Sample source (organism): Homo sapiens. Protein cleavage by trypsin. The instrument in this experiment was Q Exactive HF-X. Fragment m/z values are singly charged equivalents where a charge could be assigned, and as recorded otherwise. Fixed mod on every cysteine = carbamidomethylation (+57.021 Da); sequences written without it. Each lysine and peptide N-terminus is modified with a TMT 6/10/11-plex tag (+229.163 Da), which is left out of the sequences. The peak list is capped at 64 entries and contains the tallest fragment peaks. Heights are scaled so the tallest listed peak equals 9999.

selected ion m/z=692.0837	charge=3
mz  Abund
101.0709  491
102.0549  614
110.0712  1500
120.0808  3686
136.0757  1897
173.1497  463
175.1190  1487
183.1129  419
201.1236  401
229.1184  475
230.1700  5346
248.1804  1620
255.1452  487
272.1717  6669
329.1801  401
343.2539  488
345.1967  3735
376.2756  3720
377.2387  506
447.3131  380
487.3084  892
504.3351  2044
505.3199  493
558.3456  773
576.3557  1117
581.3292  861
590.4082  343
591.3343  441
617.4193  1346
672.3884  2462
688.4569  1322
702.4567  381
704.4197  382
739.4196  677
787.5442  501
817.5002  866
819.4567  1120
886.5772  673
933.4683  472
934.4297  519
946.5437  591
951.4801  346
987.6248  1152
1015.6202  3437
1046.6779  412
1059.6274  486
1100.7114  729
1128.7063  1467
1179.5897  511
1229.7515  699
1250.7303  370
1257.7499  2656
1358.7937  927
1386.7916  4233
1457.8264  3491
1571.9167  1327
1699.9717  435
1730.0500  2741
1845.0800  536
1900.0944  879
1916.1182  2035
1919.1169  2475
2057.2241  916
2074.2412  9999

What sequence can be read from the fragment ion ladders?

The neutral mass calculated from the precursor m/z 692.0837 and charge 3+ is 2073.229 Da.

We read the y series from the C-terminus, starting from water plus a proton (19.018):
y1 376.2756: +357.2578 = K(+229.16)
y2 504.3351: +128.0595 = Q
y3 617.4193: +113.0842 = L/I
y4 688.4569: +71.0376 = A
y5 817.5002: +129.0433 = E
y6 946.5437: +129.0435 = E
y7 1059.6274: +113.0837 = L/I
y(n) 1730.0500: +670.4226 = unidentified residues
Spacing between the final y ion and MH+: 344.19 = tentatively D, after taking off the terminal +229.16

Starting from a proton (1.007), the b series reads from the N-terminus:
b1 345.1967: +344.1894 = tentatively D, after taking off the terminal +229.16
b2 702.4567: +357.2600 = K(+229.16)
b4 886.5772: +184.1205 = possibly A + L/I
b5 1015.6202: +129.0430 = E
b6 1128.7063: +113.0861 = L/I
b7 1257.7499: +129.0436 = E
b8 1386.7916: +129.0417 = E
b9 1457.8264: +71.0348 = A
From the last b ion to the whole peptide (MH+, less water): 598.40 = unidentified residues

So far the sequence reads [gap 344.1894]K[gap 184.1205]ELEEALQK, with masses in place of the unread parts. Mass does not tell L from I, so L stands for either.

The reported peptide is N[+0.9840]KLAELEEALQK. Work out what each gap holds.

344.1894 Da is [+229.1629]-N[+0.9840], whose residues add up to 344.190.
184.1205 Da is LA, whose residues add up to 184.121.
Whole peptide: calculated 2073.229 Da, measured 2073.229.

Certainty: firm
Fragment assignments:
376.2756  y1
504.3351  y2
617.4193  y3
688.4569  y4
817.5002  y5
946.5437  y6
1059.6274  y7
1730.0500  y11
345.1967  b1
702.4567  b2
886.5772  b4
1015.6202  b5
1128.7063  b6
1257.7499  b7
1386.7916  b8
1457.8264  b9
487.3084  y2-NH3
787.5442  a3
987.6248  a5
1100.7114  a6
1229.7515  a7
1358.7937  a8
2074.2412  p
101.0709  immonium Q
102.0549  immonium E
230.1700  intact tag